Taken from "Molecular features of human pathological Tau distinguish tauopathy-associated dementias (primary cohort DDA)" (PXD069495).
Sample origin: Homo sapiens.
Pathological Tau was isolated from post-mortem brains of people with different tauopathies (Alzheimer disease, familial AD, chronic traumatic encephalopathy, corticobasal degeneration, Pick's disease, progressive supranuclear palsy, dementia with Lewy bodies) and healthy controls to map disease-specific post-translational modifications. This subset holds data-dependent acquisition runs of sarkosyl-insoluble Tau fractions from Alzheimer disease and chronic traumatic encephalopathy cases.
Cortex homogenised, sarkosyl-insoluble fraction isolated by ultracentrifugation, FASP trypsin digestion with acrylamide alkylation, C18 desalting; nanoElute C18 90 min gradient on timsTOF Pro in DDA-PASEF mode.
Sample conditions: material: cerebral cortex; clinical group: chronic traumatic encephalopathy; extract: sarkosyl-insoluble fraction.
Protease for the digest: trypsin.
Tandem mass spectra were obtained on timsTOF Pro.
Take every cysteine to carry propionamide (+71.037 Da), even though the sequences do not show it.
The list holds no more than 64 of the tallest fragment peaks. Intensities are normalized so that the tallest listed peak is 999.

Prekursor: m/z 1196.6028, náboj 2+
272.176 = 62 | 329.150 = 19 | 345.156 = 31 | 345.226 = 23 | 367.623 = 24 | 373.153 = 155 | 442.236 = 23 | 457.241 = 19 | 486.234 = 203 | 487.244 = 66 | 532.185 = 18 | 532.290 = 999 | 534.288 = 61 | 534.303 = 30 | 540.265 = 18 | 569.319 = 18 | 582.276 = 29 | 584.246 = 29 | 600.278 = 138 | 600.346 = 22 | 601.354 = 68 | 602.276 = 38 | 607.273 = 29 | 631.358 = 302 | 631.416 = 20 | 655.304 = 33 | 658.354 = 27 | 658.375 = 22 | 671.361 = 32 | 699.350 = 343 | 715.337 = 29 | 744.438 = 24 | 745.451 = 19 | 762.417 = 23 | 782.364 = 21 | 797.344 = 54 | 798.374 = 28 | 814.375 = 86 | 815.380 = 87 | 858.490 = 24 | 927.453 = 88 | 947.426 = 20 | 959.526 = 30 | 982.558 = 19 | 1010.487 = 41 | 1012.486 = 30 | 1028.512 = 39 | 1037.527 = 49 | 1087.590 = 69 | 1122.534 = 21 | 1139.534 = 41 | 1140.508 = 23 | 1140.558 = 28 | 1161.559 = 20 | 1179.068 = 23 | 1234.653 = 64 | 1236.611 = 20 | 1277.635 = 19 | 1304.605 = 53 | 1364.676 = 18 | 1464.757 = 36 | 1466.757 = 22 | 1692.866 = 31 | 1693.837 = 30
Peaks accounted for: 272.176 = y2+, 373.153 = b4-H2O+, 457.241 = int. QTNL, 486.234 = b5-H2O+, 532.290 = y4+, 584.246 = b6-NH3+, 631.358 = y5+, 744.438 = y6+, 797.344 = b8-H2O+, 858.490 = y7+, 959.526 = y8+, 1028.512 = y18-NH3++, 1087.590 = y9+, 1140.508 = b11-H2O+, 1234.653 = y10+, 1464.757 = y12+, 1692.866 = y14+
Top candidate: FDGALN(-17.03)VDLTEFQTNLVPYPR (0.70); alternatively none of these (0.30)
Precursor neutral mass: 2391.191 Da